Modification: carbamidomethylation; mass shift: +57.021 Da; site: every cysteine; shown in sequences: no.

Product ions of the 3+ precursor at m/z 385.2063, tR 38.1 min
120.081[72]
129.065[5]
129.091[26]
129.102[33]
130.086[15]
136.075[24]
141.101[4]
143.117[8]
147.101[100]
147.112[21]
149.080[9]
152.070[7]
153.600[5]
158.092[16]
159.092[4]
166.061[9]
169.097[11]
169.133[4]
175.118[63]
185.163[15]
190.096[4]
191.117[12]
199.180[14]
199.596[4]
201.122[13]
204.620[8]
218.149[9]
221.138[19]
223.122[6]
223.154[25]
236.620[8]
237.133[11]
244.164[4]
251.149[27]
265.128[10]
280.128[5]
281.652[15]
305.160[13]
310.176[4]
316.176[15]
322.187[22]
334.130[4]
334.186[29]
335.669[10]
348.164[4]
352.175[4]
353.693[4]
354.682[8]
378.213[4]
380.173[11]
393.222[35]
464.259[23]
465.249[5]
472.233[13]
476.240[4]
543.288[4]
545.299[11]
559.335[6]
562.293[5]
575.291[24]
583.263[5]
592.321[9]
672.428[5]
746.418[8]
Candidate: PVHLDQAAFR (99%)
Mods: none
Molecular formula: C52H80N16O14
Calculated mass: 1152.6040 Da
Precursor error: -6.0 ppm
Intensity explained: 37%
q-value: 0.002
Protein: 5'-3' exoribonuclease 2 (Xrn2, Q9DBR1)
Neutral mass: 1152.597 Da
Order not fixed by the main ion series: P1-H3, L4-D5
Fragment matches: y1 (175.12), y2 (322.19), y3 (393.22), y4 (464.26), y5 (592.32), b3 (334.19), b5 (562.29), b5^2 (281.65), y1-17 (158.09), y2-17 (305.16), y5-17 (575.29), b3-18 (316.18), a2 (169.13), imm(F) (120.08)

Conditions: The sample was sourced from Mus musculus. Experimental condition: material: male germ cells; fraction: fraction 3. The peptides come from proteins digested with trypsin. Data were collected with HCD fragmentation on Q Exactive HF.